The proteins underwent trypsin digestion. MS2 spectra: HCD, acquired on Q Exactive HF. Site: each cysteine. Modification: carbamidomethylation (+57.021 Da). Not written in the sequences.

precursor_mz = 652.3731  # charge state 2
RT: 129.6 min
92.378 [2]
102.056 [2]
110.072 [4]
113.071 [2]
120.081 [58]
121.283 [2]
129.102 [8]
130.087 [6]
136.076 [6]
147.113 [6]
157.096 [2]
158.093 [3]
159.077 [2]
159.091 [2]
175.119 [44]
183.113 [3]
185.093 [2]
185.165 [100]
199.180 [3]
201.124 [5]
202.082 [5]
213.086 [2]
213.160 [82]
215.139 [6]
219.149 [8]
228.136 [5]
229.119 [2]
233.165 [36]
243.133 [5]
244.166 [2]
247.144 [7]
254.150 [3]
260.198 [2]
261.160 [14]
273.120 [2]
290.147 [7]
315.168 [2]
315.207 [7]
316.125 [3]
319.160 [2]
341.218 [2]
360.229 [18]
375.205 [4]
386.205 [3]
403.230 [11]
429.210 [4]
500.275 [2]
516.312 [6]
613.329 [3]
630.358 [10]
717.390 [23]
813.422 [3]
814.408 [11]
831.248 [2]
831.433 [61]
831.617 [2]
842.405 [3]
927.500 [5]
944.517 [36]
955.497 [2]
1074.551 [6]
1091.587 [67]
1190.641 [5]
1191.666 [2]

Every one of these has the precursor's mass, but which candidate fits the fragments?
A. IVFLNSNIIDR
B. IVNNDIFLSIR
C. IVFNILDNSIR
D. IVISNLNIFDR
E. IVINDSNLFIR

Result: A, IVFLNSNIIDR.

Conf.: 0.99
Annotated peaks:
185.165 a2+
213.160 b2+
1091.587 y9+
831.433 y7+
120.081 immonium F
175.119 y1+
233.165 internal FL-CO
944.517 y8+
717.390 y6+
360.229 b3+
261.160 internal FL
814.408 y7-NH3+
403.230 y3+
630.358 y5+
219.149 internal VF-CO
247.144 internal VF
290.147 y2+
1074.551 y9-NH3+
516.312 y4+
228.136 internal LN
202.082 internal NS
201.124 internal ID-CO
429.210 internal LNSN
375.205 internal FLN
813.422 y7-H2O+
613.329 y5-NH3+
386.205 y3-NH3+
158.093 y1-NH3+
316.125 internal NSN
229.119 internal ID
315.168 internal LNS
273.120 y2-NH3+
341.218 internal NII